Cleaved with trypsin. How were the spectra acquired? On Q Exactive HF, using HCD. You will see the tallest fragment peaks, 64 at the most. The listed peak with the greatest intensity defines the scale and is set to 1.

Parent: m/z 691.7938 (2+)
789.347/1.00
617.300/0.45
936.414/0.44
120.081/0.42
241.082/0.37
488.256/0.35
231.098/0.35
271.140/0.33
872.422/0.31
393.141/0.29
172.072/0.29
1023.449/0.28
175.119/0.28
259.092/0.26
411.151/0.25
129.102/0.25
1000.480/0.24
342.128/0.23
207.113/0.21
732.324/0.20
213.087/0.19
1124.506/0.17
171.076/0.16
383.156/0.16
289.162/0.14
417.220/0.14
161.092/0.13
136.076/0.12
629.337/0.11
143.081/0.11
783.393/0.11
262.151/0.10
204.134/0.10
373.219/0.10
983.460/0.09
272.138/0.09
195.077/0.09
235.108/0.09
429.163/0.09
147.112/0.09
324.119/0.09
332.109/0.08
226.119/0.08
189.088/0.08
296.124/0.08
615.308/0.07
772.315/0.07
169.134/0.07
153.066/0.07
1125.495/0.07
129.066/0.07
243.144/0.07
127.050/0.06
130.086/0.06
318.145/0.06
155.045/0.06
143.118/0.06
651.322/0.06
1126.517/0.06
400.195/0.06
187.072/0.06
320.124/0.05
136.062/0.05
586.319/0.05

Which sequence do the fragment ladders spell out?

The precursor is at m/z 691.7938, its charge is 2+, and its neutral mass is 1381.573 Da.

The y ions, taken from the C-terminus, build up from water plus a proton (19.018):
y1 175.119: +156.101 = R
y2 289.162: +114.043 = N
y3 417.220: +128.058 = Q
y4 488.256: +71.036 = A
y5 617.300: +129.044 = E
y6 732.324: +115.024 = D
y7 789.347: +57.023 = G
y8 936.414: +147.067 = F
y9 1023.449: +87.035 = S
y10 1124.506: +101.057 = T
From the last y ion up to MH+: 258.07 = a mass that would fit E + E

Partial sequence: [258.07]TSFGDEAQNR.

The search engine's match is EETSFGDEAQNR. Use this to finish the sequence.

EE weighs 258.085, for the gap of 258.07.
Peptide mass: 1381.575 Da (calculated).

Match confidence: secure
Matched peaks: 120.081 -> immonium F | 161.092 -> int TS-CO | 171.076 -> int TS-H2O | 175.119 -> y1 | 189.088 -> int TS | 207.113 -> int SF-CO | 231.098 -> a2 | 235.108 -> int SF | 241.082 -> b2-H2O | 259.092 -> b2 | 272.138 -> y2-NH3 | 289.162 -> y2 | 320.124 -> int FGD | 342.128 -> b3-H2O | 400.195 -> y3-NH3 | 417.220 -> y3 | 429.163 -> b4-H2O | 488.256 -> y4 | 617.300 -> y5 | 732.324 -> y6 | 772.315 -> y7-NH3 | 789.347 -> y7 | 936.414 -> y8 | 1023.449 -> y9 | 1124.506 -> y10